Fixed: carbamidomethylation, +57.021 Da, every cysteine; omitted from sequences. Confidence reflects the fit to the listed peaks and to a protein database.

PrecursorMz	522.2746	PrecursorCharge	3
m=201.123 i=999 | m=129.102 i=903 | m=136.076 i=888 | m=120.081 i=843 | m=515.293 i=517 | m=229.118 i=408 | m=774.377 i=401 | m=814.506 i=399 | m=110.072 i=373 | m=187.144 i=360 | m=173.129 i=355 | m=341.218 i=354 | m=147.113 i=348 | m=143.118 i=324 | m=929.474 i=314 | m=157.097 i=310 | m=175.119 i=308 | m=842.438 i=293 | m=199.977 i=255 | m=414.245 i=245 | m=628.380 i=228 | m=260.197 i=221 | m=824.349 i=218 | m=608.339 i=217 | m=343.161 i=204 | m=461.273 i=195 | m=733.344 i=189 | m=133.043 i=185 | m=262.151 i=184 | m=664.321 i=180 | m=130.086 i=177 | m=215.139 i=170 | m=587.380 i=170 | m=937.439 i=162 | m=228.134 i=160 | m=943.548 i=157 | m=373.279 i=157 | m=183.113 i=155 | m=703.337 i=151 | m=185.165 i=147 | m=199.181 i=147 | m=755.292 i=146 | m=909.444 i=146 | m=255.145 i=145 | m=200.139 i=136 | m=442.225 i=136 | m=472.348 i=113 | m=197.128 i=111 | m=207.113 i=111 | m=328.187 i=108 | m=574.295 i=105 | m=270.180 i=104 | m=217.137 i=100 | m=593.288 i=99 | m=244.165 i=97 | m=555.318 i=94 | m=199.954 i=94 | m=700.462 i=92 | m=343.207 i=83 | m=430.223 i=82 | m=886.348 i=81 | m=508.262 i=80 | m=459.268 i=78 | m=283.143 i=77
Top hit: RCLYACLLTAAPR
Match probability: 99%
Modifications: only the fixed ones
Molecular formula: C67H113N21O18S2
Theoretical neutral mass: 1563.8014 Da
From protein: Tr-type G domain-containing protein (GEV33_005008, A0A8J6HP27)
Measured neutral mass: 1563.802 Da
Peak annotations: 136.076 [imm(Y)] | 515.293 [y5] | 175.119 [y1] | 414.245 [y4] | 628.380 [y6] | 824.349 [b6] | 133.043 [imm(C(cam))] | 664.321 [b5] | 937.439 [b7] | 909.444 [a7] | 255.145 [y2-17] | 593.288 [b4] | 343.207 [y3] | 430.223 [b3]
Further peaks fit a co-eluting peptide: VENIDVLLK (2+, m/z 521.81): 147.113 [y1] | 229.118 [b2] | 260.197 [y2] | 343.161 [b3] | 373.279 [y3] | 472.348 [y4] | 587.380 [y5] | 700.462 [y6] | 814.506 [y7] | 943.548 [y8]

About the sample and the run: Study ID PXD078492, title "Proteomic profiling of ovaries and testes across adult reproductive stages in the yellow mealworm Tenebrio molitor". This sample is of Tenebrio molitor origin. The sample: material: ovary; time: 1 days post-eclosion. The proteins had been digested by trypsin. MS instrument: Q Exactive HF | fragmentation: HCD.